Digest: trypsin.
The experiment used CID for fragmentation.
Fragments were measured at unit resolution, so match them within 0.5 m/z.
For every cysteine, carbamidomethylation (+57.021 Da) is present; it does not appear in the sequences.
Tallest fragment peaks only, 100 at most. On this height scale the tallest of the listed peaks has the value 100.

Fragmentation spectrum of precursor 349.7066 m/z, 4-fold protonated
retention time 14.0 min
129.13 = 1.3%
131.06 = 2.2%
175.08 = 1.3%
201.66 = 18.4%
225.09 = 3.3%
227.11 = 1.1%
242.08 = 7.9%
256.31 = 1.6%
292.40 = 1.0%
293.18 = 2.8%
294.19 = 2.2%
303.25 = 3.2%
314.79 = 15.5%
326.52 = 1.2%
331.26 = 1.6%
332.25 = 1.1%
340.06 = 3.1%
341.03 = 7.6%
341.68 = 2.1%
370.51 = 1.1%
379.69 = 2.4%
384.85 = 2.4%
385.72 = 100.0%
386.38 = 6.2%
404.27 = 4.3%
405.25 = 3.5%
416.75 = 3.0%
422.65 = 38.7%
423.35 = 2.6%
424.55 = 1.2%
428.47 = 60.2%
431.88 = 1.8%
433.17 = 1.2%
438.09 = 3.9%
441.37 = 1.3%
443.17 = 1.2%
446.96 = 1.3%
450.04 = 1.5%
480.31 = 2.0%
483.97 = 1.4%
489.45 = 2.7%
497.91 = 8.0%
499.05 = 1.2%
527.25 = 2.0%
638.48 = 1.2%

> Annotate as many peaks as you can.
m/z 303.25: y2
m/z 201.66: y3++
m/z 314.79: y5++
m/z 385.72: y9+++
m/z 428.47: y10+++
m/z 242.08: b2
m/z 384.85: b6++
m/z 497.91: b8++
m/z 225.09: b2-NH3

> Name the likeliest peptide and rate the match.
LQLRQEPEVKR (prob. 99%)

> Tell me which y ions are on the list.
y2, y3, y5, y9 and y10.